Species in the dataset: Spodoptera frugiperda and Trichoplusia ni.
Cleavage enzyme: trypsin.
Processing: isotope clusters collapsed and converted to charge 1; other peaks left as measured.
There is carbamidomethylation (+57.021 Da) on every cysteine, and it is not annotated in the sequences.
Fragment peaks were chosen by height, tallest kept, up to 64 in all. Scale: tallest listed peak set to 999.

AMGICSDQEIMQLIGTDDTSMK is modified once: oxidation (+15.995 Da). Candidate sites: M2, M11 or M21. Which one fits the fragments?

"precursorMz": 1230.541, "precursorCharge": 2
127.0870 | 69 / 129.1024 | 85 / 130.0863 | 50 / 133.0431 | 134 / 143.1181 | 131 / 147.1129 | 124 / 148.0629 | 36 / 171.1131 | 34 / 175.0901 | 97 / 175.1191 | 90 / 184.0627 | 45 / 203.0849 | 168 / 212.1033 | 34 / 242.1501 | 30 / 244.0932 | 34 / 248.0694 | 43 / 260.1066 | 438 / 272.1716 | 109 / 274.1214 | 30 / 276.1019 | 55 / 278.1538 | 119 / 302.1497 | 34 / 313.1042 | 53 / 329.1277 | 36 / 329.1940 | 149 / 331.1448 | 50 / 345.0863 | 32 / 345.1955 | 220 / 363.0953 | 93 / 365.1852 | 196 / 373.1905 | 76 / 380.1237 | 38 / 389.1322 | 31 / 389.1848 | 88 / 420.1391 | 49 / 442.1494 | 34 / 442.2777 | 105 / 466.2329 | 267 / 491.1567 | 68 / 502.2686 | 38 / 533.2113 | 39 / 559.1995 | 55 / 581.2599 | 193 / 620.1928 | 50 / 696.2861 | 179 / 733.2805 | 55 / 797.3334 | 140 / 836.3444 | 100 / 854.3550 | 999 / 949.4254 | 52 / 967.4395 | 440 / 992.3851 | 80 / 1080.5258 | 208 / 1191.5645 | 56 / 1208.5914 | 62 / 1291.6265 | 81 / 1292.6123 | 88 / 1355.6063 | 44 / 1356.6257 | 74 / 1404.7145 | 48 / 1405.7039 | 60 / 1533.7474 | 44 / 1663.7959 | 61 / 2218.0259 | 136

So it is M11: AMGICSDQEIM[Oxidation]QLIGTDDTSMK. For b(2) at 203.0849, b(3) at 260.1066 and b(9) at 992.3851, M11 gives a match and placement on M2 gives none. Ion(s) y(4) at 466.2329, y(8) at 854.3550 and y(9) at 967.4395: match for M11, no match for M21.

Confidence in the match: confident
Assigned peaks: 854.3550 [y(8)], 967.4395 [y(9)], 260.1066 [b(3)], 466.2329 [y(4)], 345.1955 [a(4)], 1080.5258 [y(10)], 365.1852 [y(3)], 581.2599 [y(5)], 696.2861 [y(6)], 203.0849 [b(2)], 797.3334 [y(7)], 133.0431 [imm(C(cam))], 143.1181 [int(GI-CO)], 147.1129 [y(1)], 278.1538 [y(2)], 836.3444 [y(8)-H2O], 175.0901 [a(2)], 363.0953 [int(CSD)], 389.1848 [int(IM[Oxidation]Q)], 129.1024 [y(1)-H2O], 1291.6265 [y(12)-CH4SO], 992.3851 [b(9)], 373.1905 [b(4)], 491.1567 [int(CSDQ)], 1208.5914 [y(11)], 1191.5645 [y(11)-NH3], 276.1019 [int(M[Oxidation]Q)], 949.4254 [y(9)-H2O], 331.1448 [int(GIC)], 130.0863 [y(1)-NH3], 1355.6063 [y(12)], 1533.7474 [y(14)-CH4SO], 248.0694 [int(CS)], 502.2686 [int(IM[Oxidation]QL)], 171.1131 [int(GI)], 244.0932 [int(DQ)], 345.0863 [int(CSD-H2O)], 389.1322 [int(GTDD)], 242.1501 [int(QL)], 274.1214 [int(IC)]